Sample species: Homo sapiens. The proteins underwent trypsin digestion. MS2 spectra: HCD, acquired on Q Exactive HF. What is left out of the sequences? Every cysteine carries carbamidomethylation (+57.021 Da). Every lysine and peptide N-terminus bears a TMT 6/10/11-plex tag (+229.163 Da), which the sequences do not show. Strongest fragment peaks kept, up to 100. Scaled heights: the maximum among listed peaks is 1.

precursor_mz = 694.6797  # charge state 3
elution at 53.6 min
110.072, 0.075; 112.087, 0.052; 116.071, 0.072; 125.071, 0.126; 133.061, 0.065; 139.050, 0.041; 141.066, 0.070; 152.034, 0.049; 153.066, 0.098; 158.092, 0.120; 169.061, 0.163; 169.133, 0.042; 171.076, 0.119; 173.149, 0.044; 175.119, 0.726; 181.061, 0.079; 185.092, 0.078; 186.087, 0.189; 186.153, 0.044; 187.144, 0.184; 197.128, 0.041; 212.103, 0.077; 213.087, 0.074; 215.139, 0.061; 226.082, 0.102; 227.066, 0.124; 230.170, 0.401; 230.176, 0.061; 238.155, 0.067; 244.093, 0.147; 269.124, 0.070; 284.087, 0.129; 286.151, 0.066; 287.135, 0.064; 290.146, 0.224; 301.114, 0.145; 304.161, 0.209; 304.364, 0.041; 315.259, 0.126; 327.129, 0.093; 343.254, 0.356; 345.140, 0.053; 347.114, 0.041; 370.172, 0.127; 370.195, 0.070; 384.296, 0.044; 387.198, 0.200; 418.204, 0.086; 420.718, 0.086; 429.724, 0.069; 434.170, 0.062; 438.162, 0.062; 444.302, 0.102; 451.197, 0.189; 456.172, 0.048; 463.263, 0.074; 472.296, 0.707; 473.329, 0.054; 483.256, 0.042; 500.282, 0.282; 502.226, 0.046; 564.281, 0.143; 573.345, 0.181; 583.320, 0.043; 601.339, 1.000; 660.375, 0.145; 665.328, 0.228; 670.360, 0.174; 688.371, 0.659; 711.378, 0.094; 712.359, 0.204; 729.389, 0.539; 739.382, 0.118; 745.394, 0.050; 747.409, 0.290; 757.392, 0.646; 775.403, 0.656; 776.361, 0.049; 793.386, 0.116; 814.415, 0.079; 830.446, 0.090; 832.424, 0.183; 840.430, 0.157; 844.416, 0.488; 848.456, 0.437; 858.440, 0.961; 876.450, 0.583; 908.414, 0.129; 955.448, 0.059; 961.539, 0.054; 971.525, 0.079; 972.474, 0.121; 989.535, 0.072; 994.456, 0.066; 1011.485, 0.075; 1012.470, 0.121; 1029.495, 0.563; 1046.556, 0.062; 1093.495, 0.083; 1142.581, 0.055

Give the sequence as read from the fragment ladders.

The 3+ precursor ion, m/z 694.6797, has neutral mass 2081.017 Da.

y ladder from the C-terminus, baseline water + proton = 19.018:
y1 175.119: +156.101 = R
y2 304.161: +129.042 = E
y3 451.197: +147.036 = M(+15.99)
y4 564.281: +113.084 = L/I
y5 665.328: +101.047 = T
y6 793.386: +128.058 = Q
y7 908.414: +115.028 = D
y9 1093.495: +185.081 = a gap (could be A + N, or G + Q, in either order)
Going from the last y ion to the whole peptide (MH+): 988.53 = unidentified residues

b series | from N-terminus | start H+ (1.007):
b1 343.254: +342.247 = L/I with the terminal +229.16
b2 472.296: +129.042 = E
b3 601.339: +129.043 = E
b4 688.371: +87.032 = S
b5 775.403: +87.032 = S
b6 876.450: +101.047 = T
b7 989.535: +113.085 = L/I
b8 1046.556: +57.021 = G

Joining the ladders at b 1046.556 and y 908.414: 128.06 = Q

Peptide: LEESSTIGQDQTLM(+15.99)ER | calculated mass: 2081.015 Da. Caveat: nothing in these steps tells L from I.

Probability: 0.99
What each peak is: imm. R-NH3 at 112.087 | y1-NH3+ at 158.092 | y1+ at 175.119 | internal GQ at 186.087 | internal TI-CO at 187.144 | internal TI-H2O at 197.128 | internal TI at 215.139 | intact tag at 230.170 | internal QD at 244.093 | y2-H2O+ at 286.151 | y2-NH3+ at 287.135 | internal GQD at 301.114 | y2+ at 304.161 | a1+ at 315.259 | internal DQT-H2O at 327.129 | b1+ at 343.254 | internal DQT at 345.140 | y3-CH4SO+ at 387.198 | y3-NH3+ at 434.170 | a2+ at 444.302 | y3+ at 451.197 | b2+ at 472.296 | y4-CH4SO+ at 500.282 | y4+ at 564.281 | a3+ at 573.345 | b3+ at 601.339 | a4+ at 660.375 | y5+ at 665.328 | b4-H2O+ at 670.360 | b4+ at 688.371 | y6-CH4SO+ at 729.389 | a5+ at 747.409 | b5-H2O+ at 757.392 | b5+ at 775.403 | y6-NH3+ at 776.361 | y6+ at 793.386 | y7-CH4SO+ at 844.416 | a6+ at 848.456 | b6-H2O+ at 858.440 | b6+ at 876.450 | y7+ at 908.414 | a7+ at 961.539 | b7-H2O+ at 971.525 | y8-CH4SO+ at 972.474 | b7+ at 989.535 | y9-CH4SO+ at 1029.495 | b8+ at 1046.556 | y9+ at 1093.495 | y10-CH4SO+ at 1142.581